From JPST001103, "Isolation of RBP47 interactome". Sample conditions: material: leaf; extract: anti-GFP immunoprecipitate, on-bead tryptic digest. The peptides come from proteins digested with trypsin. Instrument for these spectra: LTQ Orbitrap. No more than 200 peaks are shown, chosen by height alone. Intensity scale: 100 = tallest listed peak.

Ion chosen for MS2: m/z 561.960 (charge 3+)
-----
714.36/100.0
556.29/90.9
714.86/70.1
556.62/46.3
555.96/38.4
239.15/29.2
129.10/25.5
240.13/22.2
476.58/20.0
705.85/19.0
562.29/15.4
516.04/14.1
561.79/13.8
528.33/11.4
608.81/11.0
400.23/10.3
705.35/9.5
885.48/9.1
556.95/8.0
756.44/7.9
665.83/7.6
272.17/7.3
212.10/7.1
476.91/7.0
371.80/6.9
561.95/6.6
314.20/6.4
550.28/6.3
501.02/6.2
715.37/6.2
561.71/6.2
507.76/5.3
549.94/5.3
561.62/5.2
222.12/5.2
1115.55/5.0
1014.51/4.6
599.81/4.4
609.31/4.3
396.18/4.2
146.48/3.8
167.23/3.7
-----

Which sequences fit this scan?
QKPNTTEEEVKQPR
Est. probability: 99%

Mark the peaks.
[(714.36, "y12^2+"), (556.29, "precursor-NH3^3+"), (714.86, "y12^2+ iso1"), (556.62, "precursor-NH3^3+ iso1"), (555.96, "precursor-H2O^3+"), (239.15, "b2-H2O"), (240.13, "b2-NH3"), (476.58, "y12^3+"), (705.85, "y12-NH3^2+"), (528.33, "y4"), (608.81, "y10^2+"), (400.23, "y3"), (705.35, "y12-H2O^2+"), (885.48, "y7"), (556.95, "precursor-NH3^3+ iso2"), (756.44, "y6"), (665.83, "y11^2+"), (272.17, "y2"), (212.10, "int. PN"), (476.91, "y12^3+ iso1"), (314.20, "y5^2+"), (715.37, "y12^2+ iso2"), (507.76, "y8^2+"), (1014.51, "y8"), (599.81, "y10-H2O^2+"), (609.31, "y10^2+ iso1")]